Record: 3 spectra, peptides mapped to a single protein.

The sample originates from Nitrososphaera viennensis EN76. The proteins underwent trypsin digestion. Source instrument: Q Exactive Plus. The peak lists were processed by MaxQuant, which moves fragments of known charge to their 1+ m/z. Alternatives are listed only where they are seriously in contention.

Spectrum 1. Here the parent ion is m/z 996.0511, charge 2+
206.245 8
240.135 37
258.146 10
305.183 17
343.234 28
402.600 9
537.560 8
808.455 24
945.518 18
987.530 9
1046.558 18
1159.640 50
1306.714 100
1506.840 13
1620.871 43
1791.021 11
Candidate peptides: {"VTGINSIFLTHFVKEGTK": "near certain"}
Ion assignments: 240.14 is b3-H2O; 258.15 is b3; 305.18 is y3; 808.46 is y7; 945.52 is y8; 987.53 is precursor-NH3^2; 1046.56 is y9; 1159.64 is y10; 1306.71 is y11; 1506.84 is y13; 1620.87 is y14

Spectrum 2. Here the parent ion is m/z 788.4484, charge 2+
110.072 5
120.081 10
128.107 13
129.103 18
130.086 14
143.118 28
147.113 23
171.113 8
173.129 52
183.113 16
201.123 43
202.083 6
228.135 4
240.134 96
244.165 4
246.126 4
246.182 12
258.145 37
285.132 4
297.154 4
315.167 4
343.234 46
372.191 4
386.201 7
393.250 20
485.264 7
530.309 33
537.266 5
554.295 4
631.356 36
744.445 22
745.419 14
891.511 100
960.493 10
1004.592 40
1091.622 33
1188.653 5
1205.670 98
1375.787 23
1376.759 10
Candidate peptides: {"VTGINSIFLTHFVK": "near certain"}
Ion assignments: 110.07 is imm(H); 120.08 is imm(F); 129.10 is y1-H2O; 130.09 is y1-NH3; 143.12 is internal-GI-CO; 147.11 is y1; 171.11 is internal-GI; 173.13 is a2; 183.11 is b2-H2O; 201.12 is b2; 202.08 is internal-NS; 228.14 is internal-IN; 240.13 is b3-H2O; 246.18 is y2; 258.15 is b3; 285.13 is internal-HF; 297.15 is internal-INS-H2O; 315.17 is internal-INS; 372.19 is internal-GINS; 386.20 is internal-TGIN; 393.25 is y3; 530.31 is y4; 554.30 is b6-H2O; 631.36 is y5; 744.45 is y6; 891.51 is y7; 1004.59 is y8; 1091.62 is y9; 1188.65 is y10-NH3; 1205.67 is y10; 1375.79 is y12

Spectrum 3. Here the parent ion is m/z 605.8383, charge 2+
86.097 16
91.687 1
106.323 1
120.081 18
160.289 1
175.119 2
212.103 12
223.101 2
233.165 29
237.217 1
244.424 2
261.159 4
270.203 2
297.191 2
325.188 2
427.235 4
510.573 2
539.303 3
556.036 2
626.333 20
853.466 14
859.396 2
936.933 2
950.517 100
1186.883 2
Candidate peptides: {"LFPGGISHNIR": "near certain"}
Ion assignments: 86.10 is imm(L/I); 120.08 is imm(F); 175.12 is y1; 212.10 is internal-PGG; 233.17 is a2; 261.16 is b2; 325.19 is internal-PGGI; 427.24 is y8^2; 539.30 is y4; 626.33 is y5; 853.47 is y8; 950.52 is y9

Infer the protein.
Glutamate-1-semialdehyde 2,1-aminomutase (hemL1, A0A060HG29).

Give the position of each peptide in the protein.
LFPGGISHNIR (29-39), VTGINSIFLTHFVK (366-379), VTGINSIFLTHFVKEGTK (366-383).

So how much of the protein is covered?
The protein has 448 residues and they cover 29 of them (6%).